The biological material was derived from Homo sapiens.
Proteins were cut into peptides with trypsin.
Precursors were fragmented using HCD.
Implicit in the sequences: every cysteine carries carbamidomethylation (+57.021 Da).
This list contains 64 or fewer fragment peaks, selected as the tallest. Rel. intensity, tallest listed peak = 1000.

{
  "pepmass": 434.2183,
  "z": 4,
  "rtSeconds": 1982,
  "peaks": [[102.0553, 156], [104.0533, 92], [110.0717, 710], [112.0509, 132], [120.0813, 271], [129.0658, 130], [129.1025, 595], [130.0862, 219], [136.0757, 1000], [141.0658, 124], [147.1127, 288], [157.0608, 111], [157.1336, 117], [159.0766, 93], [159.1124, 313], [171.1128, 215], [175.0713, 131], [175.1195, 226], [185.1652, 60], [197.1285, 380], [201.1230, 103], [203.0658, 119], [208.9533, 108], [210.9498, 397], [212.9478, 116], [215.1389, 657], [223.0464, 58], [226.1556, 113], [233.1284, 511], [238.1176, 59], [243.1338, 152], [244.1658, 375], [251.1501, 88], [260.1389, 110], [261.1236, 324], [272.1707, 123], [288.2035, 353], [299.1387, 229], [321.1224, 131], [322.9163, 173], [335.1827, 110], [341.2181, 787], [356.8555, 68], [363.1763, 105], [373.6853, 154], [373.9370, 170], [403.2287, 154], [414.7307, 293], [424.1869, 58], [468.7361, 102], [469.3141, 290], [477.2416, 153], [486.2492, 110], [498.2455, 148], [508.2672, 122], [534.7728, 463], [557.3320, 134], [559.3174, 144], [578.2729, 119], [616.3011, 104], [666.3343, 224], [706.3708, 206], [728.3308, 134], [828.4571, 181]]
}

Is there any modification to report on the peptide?
No.

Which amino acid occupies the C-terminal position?
K, lysine.

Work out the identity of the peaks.
147.1127 → y1
244.1658 → y2
341.2181 → y3
171.1128 → y3^2
706.3708 → y6
486.2492 → y9^2
534.7728 → y10^2
356.8555 → y10^3
616.3011 → y11^2
373.6853 → y13^4
243.1338 → b2
129.1025 → y1-H2O
130.0862 → y1-NH3
226.1556 → y2-H2O
102.0553 → a1
215.1389 → a2
363.1763 → int PGAH
424.1869 → int PYY
104.0533 → imm(M)
110.0717 → imm(H)
136.0757 → imm(Y)
373.9370 → y13^4 13C

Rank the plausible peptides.
ELPYYPGAHPMHPPK (prob. 0.99)